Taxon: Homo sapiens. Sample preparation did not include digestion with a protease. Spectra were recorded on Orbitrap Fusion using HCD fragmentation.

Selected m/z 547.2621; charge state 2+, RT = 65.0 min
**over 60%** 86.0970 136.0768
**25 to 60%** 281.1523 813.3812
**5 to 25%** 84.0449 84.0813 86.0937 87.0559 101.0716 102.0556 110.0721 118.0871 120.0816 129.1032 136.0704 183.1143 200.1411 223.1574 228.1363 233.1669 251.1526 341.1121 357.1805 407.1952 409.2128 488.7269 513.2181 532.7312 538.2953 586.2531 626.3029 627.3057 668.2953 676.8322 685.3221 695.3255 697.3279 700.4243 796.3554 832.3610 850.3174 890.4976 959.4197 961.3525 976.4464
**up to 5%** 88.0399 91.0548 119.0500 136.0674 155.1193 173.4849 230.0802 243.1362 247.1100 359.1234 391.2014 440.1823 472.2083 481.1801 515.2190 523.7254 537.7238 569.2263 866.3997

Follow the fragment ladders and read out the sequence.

Neutral mass 1092.510 Da (precursor m/z 547.2621, 2+).

y fragments, read from the C-terminus, starting with one water and one proton (19.018):
y1 118.0871: +99.0693 = V
y2 281.1523: +163.0652 = Y
y3 409.2128: +128.0605 = Q
y 866.3997: +457.1869 = a gap, left open
Delta mass, final y ion to intact peptide (MH+): 227.12 = tentatively L/I + N, or Q + V, order unknown

b ladder, read from the N-terminal end, beginning with a proton (1.007):
b2 228.1363: +227.1290 = tentatively A + R, or L/I + N, or Q + V, order unknown
b3 357.1805: +129.0442 = E
b4 472.2083: +115.0278 = D
b5 586.2531: +114.0448 = N
b6 685.3221: +99.0690 = V
b7 813.3812: +128.0591 = Q
b8 976.4464: +163.0652 = Y
Mass difference, last b ion to MH+ minus H2O: 99.06 = V

What the steps support is [227.1290 Da]EDNVQYV; they leave the rest open.

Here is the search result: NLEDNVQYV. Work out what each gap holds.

Gap 227.1290 -> NL (227.127)
Calculated mass 1092.509 Da; observed 1092.510 Da.

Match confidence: 0.99
Interpreted peaks: y1+ (118.0871); y2+ (281.1523); y3+ (409.2128); y7+ (866.3997); b2+ (228.1363); b3+ (357.1805); b4+ (472.2083); b5+ (586.2531); b6+ (685.3221); b7+ (813.3812); b8+ (976.4464); y3-H2O+ (391.2014); b5-NH3+ (569.2263); b6-NH3+ (668.2953); b7-NH3+ (796.3554); b8-NH3+ (959.4197); a1+ (87.0559); a2+ (200.1411); internal DN (230.0802); internal LE (243.1362); internal EDN-H2O (341.1121); internal EDN (359.1234); immonium E-H2O (84.0449); immonium L/I (86.0970); immonium D (88.0399); immonium Q (101.0716); immonium E (102.0556); immonium Y (136.0768)